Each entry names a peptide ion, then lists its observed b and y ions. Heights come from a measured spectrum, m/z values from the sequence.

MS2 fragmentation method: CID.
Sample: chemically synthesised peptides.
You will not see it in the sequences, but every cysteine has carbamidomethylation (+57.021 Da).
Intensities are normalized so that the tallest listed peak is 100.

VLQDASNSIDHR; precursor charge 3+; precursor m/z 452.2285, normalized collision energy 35
[
'156.593': 1 = y2²⁺
'175.119': 1 = y1
'213.160': 17 = b2
'214.106': 2 = y3²⁺
'270.648': 1 = y4²⁺
'312.178': 2 = y2
'314.164': 1 = y5²⁺
'341.218': 3 = b3
'371.186': 1 = y6²⁺
'414.702': 3 = y7²⁺
'427.205': 2 = y3
'456.245': 1 = b4
'507.734': 26 = y9²⁺
'527.282': 1 = b5
'540.289': 1 = y4
'571.763': 100 = y10²⁺
'590.783': 1 = b11²⁺
'614.314': 1 = b6
'627.321': 1 = y5
'628.305': 22 = y11²⁺
'728.357': 1 = b7
'741.364': 1 = y6
'815.389': 1 = b8
'828.396': 1 = y7
'899.433': 1 = y8
'1014.460': 1 = y9
'1043.500': 1 = b10
]

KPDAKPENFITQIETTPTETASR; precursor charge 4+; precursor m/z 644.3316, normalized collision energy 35
[
'213.127': 1 = b6³⁺
'226.155': 1 = b2
'256.141': 1 = b7³⁺
'262.151': 1 = y2
'282.143': 1 = y5²⁺
'319.187': 1 = b6²⁺
'333.188': 2 = y3
'341.182': 1 = b3
'343.178': 1 = b9³⁺
'381.193': 30 = y7²⁺
'383.708': 1 = b7²⁺
'412.219': 1 = b4
'414.556': 1 = b11³⁺
'431.717': 6 = y8²⁺
'434.236': 5 = y4
'440.730': 1 = b8²⁺
'457.242': 2 = b12³⁺
'482.241': 3 = y9²⁺
'494.937': 7 = b13³⁺
'537.951': 16 = b14³⁺
'546.762': 1 = y10²⁺
'563.278': 5 = y5
'570.806': 5 = b10²⁺
'571.633': 19 = b15³⁺
'603.304': 2 = y11²⁺
'621.330': 4 = b11²⁺
'637.367': 2 = b6
'664.326': 6 = y6
'667.333': 1 = y12²⁺
'671.349': 2 = b18³⁺
'685.359': 25 = b12²⁺
'721.702': 1 = y19³⁺
'741.901': 20 = b13²⁺
'745.381': 1 = y20³⁺
'748.046': 2 = b20³⁺
'761.379': 100 = y7
'766.409': 1 = b7
'771.725': 4 = b21³⁺
'774.399': 1 = y14²⁺
'783.724': 1 = y21³⁺
'800.736': 1 = b22³⁺
'806.422': 28 = b14²⁺
'816.075': 1 = y22³⁺
'847.933': 19 = y15²⁺
'856.946': 11 = b15²⁺
'862.427': 6 = y8
'880.452': 1 = b8
'904.955': 1 = y16²⁺
'907.470': 49 = b16²⁺
'963.474': 8 = y9
'1006.520': 1 = b18²⁺
'1018.003': 1 = y18²⁺
'1027.521': 1 = b9
'1092.517': 2 = y10
'1140.605': 1 = b10
'1205.601': 1 = y11
'1241.652': 1 = b11
'1369.711': 1 = b12
]

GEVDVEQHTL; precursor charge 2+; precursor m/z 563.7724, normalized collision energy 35
[
'187.071': 22 = b2
'233.150': 6 = y2
'286.140': 27 = b3
'314.158': 3 = y5²⁺
'363.693': 1 = y6²⁺
'370.208': 23 = y3
'401.167': 23 = b4
'421.206': 1 = y7²⁺
'447.701': 3 = b8²⁺
'470.740': 100 = y8²⁺
'498.225': 53 = b9²⁺
'498.267': 53 = y4
'500.235': 66 = b5
'535.262': 2 = y9²⁺
'627.310': 100 = y5
'629.278': 17 = b6
'726.378': 36 = y6
'757.336': 12 = b7
'841.405': 92 = y7
'894.395': 9 = b8
'940.473': 29 = y8
'995.443': 5 = b9
]